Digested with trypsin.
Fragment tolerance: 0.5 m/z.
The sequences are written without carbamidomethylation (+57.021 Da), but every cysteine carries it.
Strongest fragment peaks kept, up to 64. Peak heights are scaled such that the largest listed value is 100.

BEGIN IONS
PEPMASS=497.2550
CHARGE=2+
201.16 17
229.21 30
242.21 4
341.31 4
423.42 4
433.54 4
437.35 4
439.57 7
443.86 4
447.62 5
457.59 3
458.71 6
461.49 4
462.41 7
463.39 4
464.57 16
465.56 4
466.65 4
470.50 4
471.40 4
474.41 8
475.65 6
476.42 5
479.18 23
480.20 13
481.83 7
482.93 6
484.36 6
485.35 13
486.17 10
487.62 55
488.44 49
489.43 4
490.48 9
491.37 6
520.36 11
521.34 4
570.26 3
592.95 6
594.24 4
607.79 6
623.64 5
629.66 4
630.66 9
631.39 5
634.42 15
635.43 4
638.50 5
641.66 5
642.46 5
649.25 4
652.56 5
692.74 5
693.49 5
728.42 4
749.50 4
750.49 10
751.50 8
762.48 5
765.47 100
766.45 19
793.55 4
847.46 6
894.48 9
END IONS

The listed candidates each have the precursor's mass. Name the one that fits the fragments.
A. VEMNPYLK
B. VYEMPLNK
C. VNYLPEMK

Choice A, VEMNPYLK. b and y ions with a match: 9 for A, 4 for B and 4 for C.

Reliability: 0.99
Ions assigned: 423.42 y3, 520.36 y4, 634.42 y5, 765.47 y6, 894.48 y7, 229.21 b2, 474.41 b4, 847.46 b7, 242.21 y2-H2O, 201.16 a2, 521.34 y4 13C, 635.43 y5 13C, 766.45 y6 13C